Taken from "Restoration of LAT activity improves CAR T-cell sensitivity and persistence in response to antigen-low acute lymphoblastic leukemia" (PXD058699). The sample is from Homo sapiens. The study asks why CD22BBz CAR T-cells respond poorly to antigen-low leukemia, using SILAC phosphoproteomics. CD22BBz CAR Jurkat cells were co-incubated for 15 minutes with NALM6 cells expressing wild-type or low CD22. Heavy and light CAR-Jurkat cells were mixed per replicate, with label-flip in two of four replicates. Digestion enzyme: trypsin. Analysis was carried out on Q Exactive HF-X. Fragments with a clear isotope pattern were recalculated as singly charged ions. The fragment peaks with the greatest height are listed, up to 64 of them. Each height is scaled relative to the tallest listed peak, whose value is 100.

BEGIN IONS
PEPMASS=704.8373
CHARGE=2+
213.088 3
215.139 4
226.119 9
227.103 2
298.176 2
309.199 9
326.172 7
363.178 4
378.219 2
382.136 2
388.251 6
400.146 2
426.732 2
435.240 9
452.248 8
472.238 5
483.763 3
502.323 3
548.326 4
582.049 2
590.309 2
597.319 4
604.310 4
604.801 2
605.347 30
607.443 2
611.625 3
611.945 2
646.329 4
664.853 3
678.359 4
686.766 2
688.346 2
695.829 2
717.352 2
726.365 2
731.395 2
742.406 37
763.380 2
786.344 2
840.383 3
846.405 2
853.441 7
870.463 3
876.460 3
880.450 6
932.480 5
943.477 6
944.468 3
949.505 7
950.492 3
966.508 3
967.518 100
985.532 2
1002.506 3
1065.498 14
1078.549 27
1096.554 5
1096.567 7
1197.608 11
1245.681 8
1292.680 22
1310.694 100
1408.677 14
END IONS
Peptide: LTEPQHGLGS[Phospho]QR[Label:13C(6)]
Conf.: 99%
Alternatives: -
Modifications: phosphorylation on S10 and a heavy SILAC label on R12
Molecular formula: C49[13C]6H92N19O22P
Calculated monoisotopic mass: 1407.6603 Da
Mass error: -0.2 ppm
Bonds covered: 6 of 11
From protein: Stromal interaction molecule 1 (STIM1, Q13586)
Observed mass: 1407.660 Da
Peak labels: b2 = 215.139, int(PQ) = 226.119, int(EP) = 227.103, y2 = 309.199, b3-18 = 326.172, int(PQH) = 363.178, y3-98 = 378.219, y4-98 = 435.240, y5-98 = 548.326, int(PQHGLG) = 590.309, y6-98 = 605.347, b6-18 = 688.346, parent-18(2+) = 695.829, y7-98 = 742.406, b7 = 763.380, y7 = 840.383, y8-98 = 870.463, b8 = 876.460, y9-98 = 967.518, b10-98 = 1002.506, y9 = 1065.498, y10-98 = 1096.554, y11-98 = 1197.608, parent = 1408.677